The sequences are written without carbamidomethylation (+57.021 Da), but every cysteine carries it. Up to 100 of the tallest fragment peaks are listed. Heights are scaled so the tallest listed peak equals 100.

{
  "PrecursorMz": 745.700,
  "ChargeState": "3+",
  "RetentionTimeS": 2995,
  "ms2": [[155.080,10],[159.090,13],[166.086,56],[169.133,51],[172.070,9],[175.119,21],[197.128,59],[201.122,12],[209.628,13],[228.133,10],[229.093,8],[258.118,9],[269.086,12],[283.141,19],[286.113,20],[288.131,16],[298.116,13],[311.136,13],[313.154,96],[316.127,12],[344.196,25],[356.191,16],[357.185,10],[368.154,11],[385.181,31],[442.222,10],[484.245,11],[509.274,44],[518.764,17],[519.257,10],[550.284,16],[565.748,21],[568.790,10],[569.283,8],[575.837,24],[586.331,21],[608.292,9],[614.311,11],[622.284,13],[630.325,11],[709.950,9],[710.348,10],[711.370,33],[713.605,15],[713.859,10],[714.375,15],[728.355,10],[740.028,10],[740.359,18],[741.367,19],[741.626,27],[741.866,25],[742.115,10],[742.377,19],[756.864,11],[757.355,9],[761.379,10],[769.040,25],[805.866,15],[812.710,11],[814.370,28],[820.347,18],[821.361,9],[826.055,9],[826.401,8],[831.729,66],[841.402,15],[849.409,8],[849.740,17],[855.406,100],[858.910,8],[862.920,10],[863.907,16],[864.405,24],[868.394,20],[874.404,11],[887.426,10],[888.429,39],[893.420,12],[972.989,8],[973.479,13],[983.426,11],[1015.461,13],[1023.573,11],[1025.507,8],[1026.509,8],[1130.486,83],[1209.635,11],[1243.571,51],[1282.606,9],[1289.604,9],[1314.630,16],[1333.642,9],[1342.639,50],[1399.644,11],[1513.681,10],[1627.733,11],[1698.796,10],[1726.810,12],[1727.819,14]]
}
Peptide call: FYTREGNFDLVGNNVPVFF (99%)
Molecular formula: C106H147N25O29
Theoretical neutral mass: 2234.0797 Da
Matched intensity: 44%
Bonds covered: 12 of 18
Measured neutral mass: 2234.078 Da
Peptide ends: one end was not made by the enzyme
Order not shown by the fragments: F1-Y2, T3-N7, P16-V17
Assigned peaks:
y1 166.086
y2 313.154
y4 509.274
b2 311.136
b7 868.394
b8 1015.461
b9 1130.486
b9++ 565.748
b10 1243.571
b10++ 622.284
b11 1342.639
b12 1399.644
b13 1513.681
b13++ 757.355
b14 1627.733
b14++ 814.370
b15 1726.810
b15++ 863.907
b14-NH3++ 805.866
b15-NH3++ 855.406
b18-H2O++ 1026.509
a2 283.141
p-NH3+++ 740.028
int(GNN) 286.113
int(PVF) 344.196
int(VGNN) 385.181
p-NH3+++ M+1 740.359
b15++ M+1 864.405
b15 M+1 1727.819

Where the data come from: Source species: Nicotiana benthamiana. Digestion protease: trypsin. Instrument: Q Exactive; fragmentation: HCD.